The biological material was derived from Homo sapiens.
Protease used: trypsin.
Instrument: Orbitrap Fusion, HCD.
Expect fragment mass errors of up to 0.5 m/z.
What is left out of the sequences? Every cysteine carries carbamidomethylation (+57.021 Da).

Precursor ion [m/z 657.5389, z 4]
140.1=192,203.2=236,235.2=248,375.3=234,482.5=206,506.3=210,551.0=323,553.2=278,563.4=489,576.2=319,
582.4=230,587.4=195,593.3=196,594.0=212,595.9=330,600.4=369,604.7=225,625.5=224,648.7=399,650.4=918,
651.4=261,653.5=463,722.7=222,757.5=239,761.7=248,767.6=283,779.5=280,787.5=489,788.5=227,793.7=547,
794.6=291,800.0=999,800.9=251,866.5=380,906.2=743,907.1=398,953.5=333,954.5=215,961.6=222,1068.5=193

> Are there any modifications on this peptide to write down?
No.

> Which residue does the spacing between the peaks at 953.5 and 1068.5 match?
It works out to 115.0, which fits aspartate (D) (residue mass 115.0).

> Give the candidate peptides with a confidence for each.
ETPHSHQPQHQDHDSSESGMLSR [confident]

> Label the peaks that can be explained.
{"y(21)(3+)": 800.0, "y(6)": 650.4, "y(16)(2+)": 906.2, "y(14)(2+)": 793.7, "y(5)": 563.4, "y(8)": 866.5, "y(9)": 953.5, "y(20)(3+)": 767.6, "y(7)": 779.5, "y(6) 13C": 651.4, "a(2)": 203.2, "y(3)": 375.3, "y(16)(3+)": 604.7, "y(9) 13C": 954.5, "y(4)": 506.3, "y(10)": 1068.5}

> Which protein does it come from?
Glutaminase liver isoform, mitochondrial (GLS2, Q9UI32), residues 49 to 71.